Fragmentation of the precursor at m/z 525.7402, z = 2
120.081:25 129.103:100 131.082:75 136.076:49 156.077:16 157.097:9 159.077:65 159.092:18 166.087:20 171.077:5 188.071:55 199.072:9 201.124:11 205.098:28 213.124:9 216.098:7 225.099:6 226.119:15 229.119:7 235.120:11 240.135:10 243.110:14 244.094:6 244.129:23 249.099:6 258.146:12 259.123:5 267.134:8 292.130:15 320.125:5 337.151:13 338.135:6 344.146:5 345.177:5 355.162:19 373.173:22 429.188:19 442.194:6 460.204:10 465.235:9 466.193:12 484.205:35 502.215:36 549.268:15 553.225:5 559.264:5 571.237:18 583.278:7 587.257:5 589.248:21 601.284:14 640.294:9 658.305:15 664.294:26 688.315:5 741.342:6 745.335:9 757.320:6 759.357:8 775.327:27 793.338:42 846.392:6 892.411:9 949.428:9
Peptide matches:
1. TGVEDKESW	99%
Modified residues: none | Theoretical neutral mass: 1049.4666 Da | Precursor error: -0.7 ppm | Bond coverage: 7 of 8 | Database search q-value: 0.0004 | Protein: Transketolase (TKT, P29401) | Position in protein: 249-257 | Organism: Homo sapiens | Neutral mass: 1049.466 Da | Residues the ladder does not order: K6-E7
Peak labels: 131.08 [a2]; 159.08 [b2]; 159.09 [imm W]; 205.10 [y1]; 240.14 [b3-H2O]; 258.15 [b3]; 292.13 [y2]; 344.15 [int(VED)]; 345.18 [int(KES)]; 355.16 [int(EDK-H2O)]; 373.17 [int(EDK)]; 460.20 [int(DKES)]; 484.21 [b5-H2O]; 502.22 [b5]; 549.27 [y4]; 664.29 [y5]; 741.34 [b7-H2O]; 759.36 [b7]; 775.33 [y6-H2O]; 793.34 [y6]; 846.39 [b8]; 892.41 [y7]; 949.43 [y8]

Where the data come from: The sample comes from Homo sapiens. Proteogenomic study of the MHC class I immunopeptidome of primary non-small cell lung cancer tumors, using sample-specific RNA-seq databases to identify MHC I-associated peptides and classify them as mutated or unmutated tumor antigens. All runs are tumor samples from individual patients, some injected twice, with no treatment or control groups. Recorded for this sample: material: lung tumor tissue; clinical group: non-small cell lung carcinoma; extract: MHC class I immunoprecipitation (W6/32), eluted peptides. Proteolytic digestion was not part of the sample preparation. Analysis was carried out on orbitrap.